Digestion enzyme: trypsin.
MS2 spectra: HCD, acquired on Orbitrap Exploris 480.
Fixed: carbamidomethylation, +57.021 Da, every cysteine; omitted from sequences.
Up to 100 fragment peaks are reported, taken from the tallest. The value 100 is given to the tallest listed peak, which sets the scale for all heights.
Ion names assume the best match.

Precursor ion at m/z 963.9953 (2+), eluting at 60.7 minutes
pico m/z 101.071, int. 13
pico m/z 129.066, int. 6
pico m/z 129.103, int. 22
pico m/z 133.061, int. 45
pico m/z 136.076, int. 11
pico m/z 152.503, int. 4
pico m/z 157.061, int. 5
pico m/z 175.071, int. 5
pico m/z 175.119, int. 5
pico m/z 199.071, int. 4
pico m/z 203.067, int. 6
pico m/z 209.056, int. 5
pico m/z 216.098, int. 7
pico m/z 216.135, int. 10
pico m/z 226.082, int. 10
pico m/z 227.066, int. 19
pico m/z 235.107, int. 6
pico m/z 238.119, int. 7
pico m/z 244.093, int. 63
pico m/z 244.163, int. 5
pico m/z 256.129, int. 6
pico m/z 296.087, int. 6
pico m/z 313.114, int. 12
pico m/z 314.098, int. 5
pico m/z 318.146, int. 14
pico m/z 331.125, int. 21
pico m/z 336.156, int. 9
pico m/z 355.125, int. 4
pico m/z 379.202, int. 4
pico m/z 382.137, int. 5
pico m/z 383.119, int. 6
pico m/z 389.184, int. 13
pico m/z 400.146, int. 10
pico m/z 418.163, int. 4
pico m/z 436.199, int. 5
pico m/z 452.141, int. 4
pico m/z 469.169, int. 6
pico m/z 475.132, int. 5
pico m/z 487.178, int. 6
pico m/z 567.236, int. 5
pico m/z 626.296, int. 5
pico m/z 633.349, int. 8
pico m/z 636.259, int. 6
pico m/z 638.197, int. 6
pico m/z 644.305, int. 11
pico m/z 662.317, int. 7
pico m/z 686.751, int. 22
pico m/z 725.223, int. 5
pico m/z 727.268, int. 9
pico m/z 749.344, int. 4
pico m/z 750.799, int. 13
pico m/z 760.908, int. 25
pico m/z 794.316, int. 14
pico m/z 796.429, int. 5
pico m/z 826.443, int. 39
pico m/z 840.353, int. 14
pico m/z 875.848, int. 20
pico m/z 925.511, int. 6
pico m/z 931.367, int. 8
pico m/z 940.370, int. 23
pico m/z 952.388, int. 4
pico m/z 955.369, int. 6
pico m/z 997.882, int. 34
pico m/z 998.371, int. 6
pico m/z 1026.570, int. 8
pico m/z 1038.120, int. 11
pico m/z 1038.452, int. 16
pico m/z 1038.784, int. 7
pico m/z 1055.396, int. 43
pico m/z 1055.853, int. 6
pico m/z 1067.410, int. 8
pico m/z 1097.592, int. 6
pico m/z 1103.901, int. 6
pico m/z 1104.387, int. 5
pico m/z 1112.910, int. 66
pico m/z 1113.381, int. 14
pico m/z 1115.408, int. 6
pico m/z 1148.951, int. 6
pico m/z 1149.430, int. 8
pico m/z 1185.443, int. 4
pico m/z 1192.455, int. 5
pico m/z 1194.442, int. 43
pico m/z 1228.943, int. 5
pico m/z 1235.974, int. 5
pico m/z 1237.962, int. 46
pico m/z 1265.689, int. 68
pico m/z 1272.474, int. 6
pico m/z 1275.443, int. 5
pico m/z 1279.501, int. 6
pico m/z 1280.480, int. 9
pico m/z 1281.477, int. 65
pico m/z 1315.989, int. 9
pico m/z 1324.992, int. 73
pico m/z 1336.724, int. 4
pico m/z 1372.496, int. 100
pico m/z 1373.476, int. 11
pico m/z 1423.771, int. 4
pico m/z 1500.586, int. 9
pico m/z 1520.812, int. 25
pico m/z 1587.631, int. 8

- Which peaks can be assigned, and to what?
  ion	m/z
y2	244.163
y8	826.443
y9	925.511
y10	1026.570
y11	1097.592
y13	1265.689
y13++	633.349
y14	1336.724
y15	1423.771
y16	1520.812
y16++	760.908
y17++	796.429
b2	235.107
b3	336.156
b7	662.317
y1-H2O	129.103
b3-H2O	318.146
b4-H2O	389.184
b7-H2O	644.305
immonium Q	101.071

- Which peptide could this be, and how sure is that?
  SFTAPSAPAATVPQSAQAPK
Probability: 99%

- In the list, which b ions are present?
  b2, b3 and b7.